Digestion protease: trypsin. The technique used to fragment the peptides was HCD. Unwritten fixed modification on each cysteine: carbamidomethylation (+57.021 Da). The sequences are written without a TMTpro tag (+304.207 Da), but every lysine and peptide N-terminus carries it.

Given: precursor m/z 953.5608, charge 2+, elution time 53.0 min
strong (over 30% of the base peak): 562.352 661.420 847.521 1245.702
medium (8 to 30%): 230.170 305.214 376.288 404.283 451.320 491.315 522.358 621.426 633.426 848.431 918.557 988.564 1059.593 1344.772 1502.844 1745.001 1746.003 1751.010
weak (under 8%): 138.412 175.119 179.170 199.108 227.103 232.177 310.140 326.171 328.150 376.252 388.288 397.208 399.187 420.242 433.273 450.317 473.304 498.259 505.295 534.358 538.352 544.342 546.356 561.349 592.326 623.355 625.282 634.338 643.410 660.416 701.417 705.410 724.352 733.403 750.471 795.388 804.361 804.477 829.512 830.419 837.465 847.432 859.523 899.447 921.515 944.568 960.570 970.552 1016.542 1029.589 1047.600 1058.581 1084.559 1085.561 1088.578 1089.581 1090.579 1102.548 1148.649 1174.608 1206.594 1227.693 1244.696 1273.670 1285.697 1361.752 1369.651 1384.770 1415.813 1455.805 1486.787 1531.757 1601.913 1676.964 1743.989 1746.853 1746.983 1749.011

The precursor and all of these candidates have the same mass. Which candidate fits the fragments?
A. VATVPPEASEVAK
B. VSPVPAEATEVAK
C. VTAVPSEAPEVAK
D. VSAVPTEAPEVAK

Choice D (VSAVPTEAPEVAK). b and y ions that find a matching peak: 9 for A, 11 for B, 15 for C and 23 for D.

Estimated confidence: 99%
Fragment annotation:
- 661.420: b4+
- 1245.702: y9+
- 847.521: y5+
- 562.352: b3+
- 1059.593: b8+
- 404.283: b1+
- 451.320: y1+
- 522.358: y2+
- 918.557: y6+
- 491.315: b2+
- 1502.844: y12+
- 633.426: a4+
- 305.214: intact tag
- 621.426: y3+
- 988.564: b7+
- 376.288: a1+
- 1344.772: y10+
- 544.342: b3-H2O+
- 534.358: a3+
- 1047.600: y7+
- 1227.693: y9-H2O+
- 1384.770: b11+
- 1148.649: y8+
- 1285.697: b10+
- 859.523: b6+
- 1415.813: y11+
- 1455.805: b12+
- 399.187: int PTEA
- 310.140: int PTE-H2O
- 625.282: int PTEAPE
- 326.171: int PEV
- 397.208: int APEV
- 970.552: b7-H2O+
- 199.108: int PT
- 227.103: int PE
- 960.570: a7+
- 328.150: int PTE
- 623.355: y9++
- 473.304: b2-H2O+
- 750.471: y4+
- 1029.589: y7-H2O+
- 829.512: y5-H2O+
- 643.410: b4-H2O+